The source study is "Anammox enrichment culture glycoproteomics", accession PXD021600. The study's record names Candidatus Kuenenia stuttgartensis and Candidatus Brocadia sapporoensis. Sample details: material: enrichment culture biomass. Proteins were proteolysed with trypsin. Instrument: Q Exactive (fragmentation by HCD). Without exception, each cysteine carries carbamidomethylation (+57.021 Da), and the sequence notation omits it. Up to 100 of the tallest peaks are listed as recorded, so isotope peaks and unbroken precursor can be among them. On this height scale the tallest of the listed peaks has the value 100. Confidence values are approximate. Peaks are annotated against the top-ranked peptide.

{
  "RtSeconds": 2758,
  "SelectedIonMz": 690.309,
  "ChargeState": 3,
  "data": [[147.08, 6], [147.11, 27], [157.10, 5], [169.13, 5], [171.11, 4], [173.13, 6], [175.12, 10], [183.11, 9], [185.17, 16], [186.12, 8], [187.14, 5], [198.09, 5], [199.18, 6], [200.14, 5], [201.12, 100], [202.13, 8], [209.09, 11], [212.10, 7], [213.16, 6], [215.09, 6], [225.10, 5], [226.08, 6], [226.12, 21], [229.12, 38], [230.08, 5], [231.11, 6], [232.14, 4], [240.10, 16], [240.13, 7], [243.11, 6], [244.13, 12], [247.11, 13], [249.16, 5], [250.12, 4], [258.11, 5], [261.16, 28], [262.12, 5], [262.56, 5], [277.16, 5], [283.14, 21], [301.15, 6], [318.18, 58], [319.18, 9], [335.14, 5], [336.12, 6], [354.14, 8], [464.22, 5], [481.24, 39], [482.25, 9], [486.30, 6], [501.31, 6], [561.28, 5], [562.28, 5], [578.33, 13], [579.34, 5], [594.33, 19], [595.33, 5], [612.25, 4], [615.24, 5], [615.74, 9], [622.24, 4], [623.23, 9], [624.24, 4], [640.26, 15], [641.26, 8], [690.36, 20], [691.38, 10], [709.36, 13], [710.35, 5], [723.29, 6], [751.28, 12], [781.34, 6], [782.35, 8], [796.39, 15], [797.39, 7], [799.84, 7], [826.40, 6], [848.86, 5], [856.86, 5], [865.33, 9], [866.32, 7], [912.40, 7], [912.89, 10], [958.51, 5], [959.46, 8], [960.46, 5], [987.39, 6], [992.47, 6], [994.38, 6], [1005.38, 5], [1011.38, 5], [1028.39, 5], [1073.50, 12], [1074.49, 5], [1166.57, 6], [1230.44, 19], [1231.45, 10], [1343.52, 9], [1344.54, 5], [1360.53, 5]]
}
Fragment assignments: 147.11 = y(1), 201.12 = a(2), 202.13 = a(2) M+1, 229.12 = b(2), 240.10 = int(EQ-18), 243.11 = int(QN), 244.13 = y(2)-17, 249.16 = int(LY-28), 258.11 = int(EQ), 261.16 = y(2), 277.16 = int(LY), 301.15 = y(3)-17, 318.18 = y(3), 319.18 = y(3) M+1, 335.14 = int(YGN), 464.22 = y(4)-17, 481.24 = y(4), 482.25 = y(4) M+1, 594.33 = y(5), 595.33 = y(5) M+1, 709.36 = y(6), 796.39 = y(7), 797.39 = y(7) M+1, 799.84 = y(13)^2, 959.46 = y(8), 960.46 = y(8) M+1, 1073.50 = y(9)
Interpretation: VEQNYD[-18.0106]HQNYSDLYGNK
ID confidence: high
Share of listed intensity explained: 46%; Measured neutral mass: 2067.905 Da